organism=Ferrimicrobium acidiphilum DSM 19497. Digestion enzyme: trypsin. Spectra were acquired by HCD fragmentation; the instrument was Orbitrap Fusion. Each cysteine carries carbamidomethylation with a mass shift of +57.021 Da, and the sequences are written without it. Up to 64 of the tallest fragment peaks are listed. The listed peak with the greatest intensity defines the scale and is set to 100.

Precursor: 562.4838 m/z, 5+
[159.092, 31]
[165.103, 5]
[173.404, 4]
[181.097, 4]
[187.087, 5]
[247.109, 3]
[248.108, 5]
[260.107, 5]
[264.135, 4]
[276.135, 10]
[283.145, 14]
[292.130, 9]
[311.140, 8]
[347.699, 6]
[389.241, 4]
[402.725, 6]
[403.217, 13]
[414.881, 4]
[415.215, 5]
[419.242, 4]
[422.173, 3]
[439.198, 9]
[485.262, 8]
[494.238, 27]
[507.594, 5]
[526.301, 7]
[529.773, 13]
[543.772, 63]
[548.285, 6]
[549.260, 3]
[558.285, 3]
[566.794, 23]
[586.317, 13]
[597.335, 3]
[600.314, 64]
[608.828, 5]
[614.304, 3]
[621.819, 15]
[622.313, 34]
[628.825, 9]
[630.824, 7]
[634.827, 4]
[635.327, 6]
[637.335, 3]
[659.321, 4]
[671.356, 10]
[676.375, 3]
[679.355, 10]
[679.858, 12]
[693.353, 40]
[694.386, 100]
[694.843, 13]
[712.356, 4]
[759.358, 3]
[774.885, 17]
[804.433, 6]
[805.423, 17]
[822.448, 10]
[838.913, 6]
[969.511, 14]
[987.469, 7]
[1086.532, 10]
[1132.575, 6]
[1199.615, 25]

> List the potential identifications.
AAEVNHHLDVLWYQYFQPAHLEK
Probability: 0.99

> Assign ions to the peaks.
694.386 (y(6)); 600.314 (b(11)++); 543.772 (b(10)++); 693.353 (b(12)++); 622.313 (y(10)-NH3++); 159.092 (immonium W); 494.238 (b(9)++); 1199.615 (b(11)); 566.794 (y(9)++); 805.423 (y(7)-NH3); 774.885 (b(13)++); 621.819 (y(10)-H2O++); 969.511 (y(8)); 283.145 (int(YF-CO)); 403.217 (y(7)-NH3++); 1086.532 (b(10)); 822.448 (y(7)); 276.135 (int(FQ)); 439.198 (int(QYF)); 292.130 (int(YQ)); 485.262 (y(8)++); 311.140 (int(YF)); 526.301 (y(4)); 630.824 (y(10)++); 987.469 (b(9)); 548.285 (int(PAHLE)); 347.699 (y(6)++); 1132.575 (y(9)); 402.725 (y(7)-H2O++); 804.433 (y(7)-H2O); 838.913 (b(14)++); 389.241 (y(3)); 419.242 (int(PAHL)); 712.356 (y(11)++); 264.135 (int(YQ-CO)); 676.375 (y(6)-H2O); 597.335 (y(5)); 759.358 (b(7)); 558.285 (y(9)-NH3++)